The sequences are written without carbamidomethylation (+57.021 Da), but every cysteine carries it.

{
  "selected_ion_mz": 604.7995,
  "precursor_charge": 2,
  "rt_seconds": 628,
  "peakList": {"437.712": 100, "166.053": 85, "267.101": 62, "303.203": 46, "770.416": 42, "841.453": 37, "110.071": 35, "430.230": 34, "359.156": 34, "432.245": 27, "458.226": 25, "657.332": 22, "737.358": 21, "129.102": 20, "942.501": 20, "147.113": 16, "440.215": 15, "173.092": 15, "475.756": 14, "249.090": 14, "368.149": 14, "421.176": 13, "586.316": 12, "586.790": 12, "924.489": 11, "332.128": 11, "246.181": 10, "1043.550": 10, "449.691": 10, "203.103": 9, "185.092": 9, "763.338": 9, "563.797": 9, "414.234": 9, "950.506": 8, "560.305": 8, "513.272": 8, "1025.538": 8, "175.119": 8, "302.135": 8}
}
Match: KGSGQQAIATTM(+15.99) (prob. 90%)
Modified residues: oxidation on M12 | Precursor mass error: -1.9 ppm | Cleavages seen: 5 of 11 | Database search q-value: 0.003 | Protein's organism: Streptomyces albidoflavus | Termini: one end was not made by the enzyme
Interpreted peaks:
| m/z | ion |
|---|---|
| 166.05 | y1 |
| 203.10 | y2-CH4SO |
| 249.09 | y2-H2O |
| 267.10 | y2 |
| 368.15 | y3 |
| 421.18 | y4-H2O |
| 513.27 | b11-H2O(2+) |
| 657.33 | b7 |
| 770.42 | b8 |
| 841.45 | b9 |
| 924.49 | b10-H2O |
| 942.50 | b10 |
| 1025.54 | b11-H2O |
| 1043.55 | b11 |

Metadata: The sample was digested using trypsin. Fragmentation: HCD; instrument: Orbitrap Exploris 480.